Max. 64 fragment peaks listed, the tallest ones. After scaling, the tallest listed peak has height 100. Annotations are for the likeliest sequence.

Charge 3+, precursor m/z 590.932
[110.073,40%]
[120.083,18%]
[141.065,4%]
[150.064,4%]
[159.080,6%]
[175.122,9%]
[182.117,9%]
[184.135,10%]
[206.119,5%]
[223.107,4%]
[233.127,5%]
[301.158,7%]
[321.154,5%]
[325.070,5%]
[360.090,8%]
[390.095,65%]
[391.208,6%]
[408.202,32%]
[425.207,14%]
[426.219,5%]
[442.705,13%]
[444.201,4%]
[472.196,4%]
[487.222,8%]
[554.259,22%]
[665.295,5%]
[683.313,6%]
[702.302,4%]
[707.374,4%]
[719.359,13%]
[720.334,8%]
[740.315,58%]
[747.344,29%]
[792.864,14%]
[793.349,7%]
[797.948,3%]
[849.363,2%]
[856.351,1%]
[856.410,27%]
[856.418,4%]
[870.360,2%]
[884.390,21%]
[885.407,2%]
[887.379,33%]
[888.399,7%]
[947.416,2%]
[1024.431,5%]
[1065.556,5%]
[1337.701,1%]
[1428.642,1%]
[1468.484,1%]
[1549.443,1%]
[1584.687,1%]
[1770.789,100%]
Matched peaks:
| m/z | ion |
|---|---|
| 175.122 | y(1) |
| 425.207 | y(3) |
| 554.259 | y(4) |
| 683.313 | y(5) |
| 740.315 | y(6) |
| 887.379 | y(7) |
| 444.201 | y(7)^2 |
| 1024.431 | y(8) |
| 792.864 | y(13)^2 |
| 487.222 | b(5) |
| 747.344 | b(7) |
| 884.390 | b(8) |
| 442.705 | b(8)^2 |
| 321.154 | y(2)-NH3 |
| 665.295 | y(5)-H2O |
| 870.360 | y(7)-NH3 |
| 856.410 | a(8) |
| 1770.789 | precursor |
| 110.073 | imm H |
| 120.083 | imm F |
Putative peptide: GESGRPYHFGEESYR
P(correct): 99%
Alternative assignments: nothing close
Modifications: none; Calculated mass: 1769.7758 Da; Cleavages seen: 9 of 14

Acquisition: Experimental condition: organism: Hordeum vulgare; strain: Golden Promise; material: embryo; extract: phosphopeptide enrichment (HAMMOC, titania). Digest: trypsin. Instrument used: TripleTOF 5600.